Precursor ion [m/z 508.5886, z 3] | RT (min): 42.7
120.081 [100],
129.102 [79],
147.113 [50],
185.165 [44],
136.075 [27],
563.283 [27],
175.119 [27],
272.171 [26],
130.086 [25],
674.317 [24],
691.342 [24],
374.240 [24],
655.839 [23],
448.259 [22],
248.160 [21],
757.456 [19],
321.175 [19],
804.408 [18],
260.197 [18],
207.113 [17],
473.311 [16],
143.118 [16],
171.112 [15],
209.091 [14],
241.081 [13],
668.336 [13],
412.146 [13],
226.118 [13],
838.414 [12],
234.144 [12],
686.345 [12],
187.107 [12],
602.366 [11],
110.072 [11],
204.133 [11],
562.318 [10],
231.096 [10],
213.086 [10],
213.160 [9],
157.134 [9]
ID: NKPTGTSFQDGMLK - probable, 90%
PTMs: none
Chemical formula: C65H106N18O22S
Monoisotopic mass: 1522.7450 Da
Precursor mass error: -0.7 ppm
Matched intensity: 48%
Bond coverage: 6 of 13
Protein match: magnesium chelatase (PANT1444_LOCUS16355, A0A6T7T859)
Protein positions: 184-197
Measured neutral mass: 1522.744 Da
Residues the ladder does not order: N1-S7, G11-M12
Ion assignments:
imm F	120.081
y(1)-H2O	129.102
y(1)	147.113
y(5)	563.283
y(1)-NH3	130.086
y(6)-NH3	674.317
y(6)	691.342
y(4)	448.259
y(2)	260.197
b(7)-H2O	668.336
b(2)-NH3	226.118
y(7)	838.414
b(7)	686.345

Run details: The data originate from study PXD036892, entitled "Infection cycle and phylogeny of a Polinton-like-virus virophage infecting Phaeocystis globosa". Sample conditions: method: Q Exactive HF. Peptides were produced with trypsin as the protease. The peptide ions were fragmented by HCD.